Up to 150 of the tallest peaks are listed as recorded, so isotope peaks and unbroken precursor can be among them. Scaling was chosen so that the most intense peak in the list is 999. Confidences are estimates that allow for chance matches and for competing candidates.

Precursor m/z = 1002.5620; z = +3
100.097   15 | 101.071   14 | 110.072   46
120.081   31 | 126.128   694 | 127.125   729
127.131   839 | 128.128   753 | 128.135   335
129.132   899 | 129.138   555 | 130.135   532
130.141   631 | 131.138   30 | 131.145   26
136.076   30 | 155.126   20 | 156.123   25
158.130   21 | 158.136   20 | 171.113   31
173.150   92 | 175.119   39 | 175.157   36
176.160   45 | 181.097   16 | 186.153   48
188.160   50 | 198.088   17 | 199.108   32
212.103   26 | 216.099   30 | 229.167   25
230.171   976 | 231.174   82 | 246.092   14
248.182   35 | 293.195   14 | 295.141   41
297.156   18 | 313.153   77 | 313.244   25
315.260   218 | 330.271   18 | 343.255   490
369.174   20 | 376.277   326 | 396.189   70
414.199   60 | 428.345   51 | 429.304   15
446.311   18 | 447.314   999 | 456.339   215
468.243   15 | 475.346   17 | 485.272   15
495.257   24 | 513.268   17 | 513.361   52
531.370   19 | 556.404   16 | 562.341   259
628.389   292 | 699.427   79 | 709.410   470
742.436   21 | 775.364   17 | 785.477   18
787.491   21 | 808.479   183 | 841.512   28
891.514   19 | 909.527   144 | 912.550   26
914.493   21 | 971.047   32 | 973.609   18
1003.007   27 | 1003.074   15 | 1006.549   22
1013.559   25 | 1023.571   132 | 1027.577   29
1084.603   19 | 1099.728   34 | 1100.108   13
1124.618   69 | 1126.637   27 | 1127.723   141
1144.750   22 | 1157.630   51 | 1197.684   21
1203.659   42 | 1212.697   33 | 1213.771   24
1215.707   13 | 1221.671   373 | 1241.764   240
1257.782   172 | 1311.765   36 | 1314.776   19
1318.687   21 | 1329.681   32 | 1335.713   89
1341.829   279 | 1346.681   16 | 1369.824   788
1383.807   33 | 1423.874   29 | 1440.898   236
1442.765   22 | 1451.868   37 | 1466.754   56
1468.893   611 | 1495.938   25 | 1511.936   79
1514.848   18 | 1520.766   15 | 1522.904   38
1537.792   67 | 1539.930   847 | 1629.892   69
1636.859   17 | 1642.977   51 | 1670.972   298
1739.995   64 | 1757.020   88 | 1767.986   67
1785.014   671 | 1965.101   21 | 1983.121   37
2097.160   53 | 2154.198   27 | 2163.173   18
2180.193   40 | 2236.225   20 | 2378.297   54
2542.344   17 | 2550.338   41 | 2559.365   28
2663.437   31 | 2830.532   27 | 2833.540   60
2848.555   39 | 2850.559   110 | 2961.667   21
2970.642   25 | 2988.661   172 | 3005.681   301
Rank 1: [TMT6plex]-LIGDAAK[TMT6plex]NQVAMNPTNTVFDAK[TMT6plex] (prob. 99%)
Modifications: a TMT 6/10/11-plex tag on the N-terminus, a TMT 6/10/11-plex tag on K7 and a TMT 6/10/11-plex tag on K22
Cleavages seen: 21 of 21
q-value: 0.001
From protein: Heat shock cognate 71 kDa protein (HSPA8, P11142)
Protein positions: 50-71
Organism: Homo sapiens
Precursor neutral mass: 3004.664 Da
Residues the ladder does not order: none
Interpreted peaks: 376.277 y1; 447.314 y2; 562.341 y3; 709.410 y4; 808.479 y5; 909.527 y6; 1023.571 y7; 1124.618 y8; 1221.671 y9; 1335.713 y10; 1466.754 y11; 1537.792 y12; 1636.859 y13; 2236.225 y16; 2378.297 y18; 2550.338 y20; 2663.437 y21; 343.255 b1; 456.339 b2; 513.361 b3; 628.389 b4; 699.427 b5; 1127.723 b7; 1241.764 b8; 1369.824 b9; 1468.893 b10; 1539.930 b11; 1670.972 b12; 1785.014 b13; 1983.121 b15; 2097.160 b16; 2559.365 b20; 429.304 y2-H2O; 891.514 y6-H2O; 1006.549 y7-NH3; 1203.659 y9-H2O; 1318.687 y10-NH3; 1520.766 y12-NH3; 1451.868 b10-NH3; 1522.904 b11-NH3; 1767.986 b13-NH3; 1965.101 b15-H2O; 2180.193 b17-H2O; 2542.344 b20-NH3; 315.260 a1; 428.345 a2; 1099.728 a7; 1213.771 a8; 1341.829 a9; 1440.898 a10; 1511.936 a11; 1642.977 a12; 1757.020 a13; 3005.681 precursor; 171.113 int IG; 181.097 int PT-H2O; 198.088 int TN-H2O; 199.108 int PT; 212.103 int NP; 216.099 int TN; 246.092 int MN; 295.141 int NPT-H2O; 313.153 int NPT; 414.199 int PTNT; 513.268 int PTNTV; 101.071 imm(Q); 120.081 imm(F); 230.171 tag ion; 126.128 tag reporter; 127.125 tag reporter; 127.131 tag reporter; 128.128 tag reporter; 128.135 tag reporter; 129.132 tag reporter; 129.138 tag reporter; 130.135 tag reporter; 130.141 tag reporter; 131.138 tag reporter; 131.145 tag reporter; 231.174 tag ion isotope

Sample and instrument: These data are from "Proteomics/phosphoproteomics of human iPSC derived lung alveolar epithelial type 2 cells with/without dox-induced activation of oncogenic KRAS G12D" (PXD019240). Derived from Homo sapiens. Experimental condition: strain: iPSC line with NKX2-1 GFP and SFTPC tdTomato reporters; material: iPSC-derived alveolar epithelial type 2 cells; genotype: doxycycline-inducible KRAS G12D in AAVS1; extract: whole proteome; tmt mix: doxycycline vs vehicle. Enzymatic digestion was performed using trypsin. MS/MS acquired on Q Exactive HF-X. These are deconvoluted peaks, so an ion of higher charge, the precursor included, can appear at its 1+ m/z.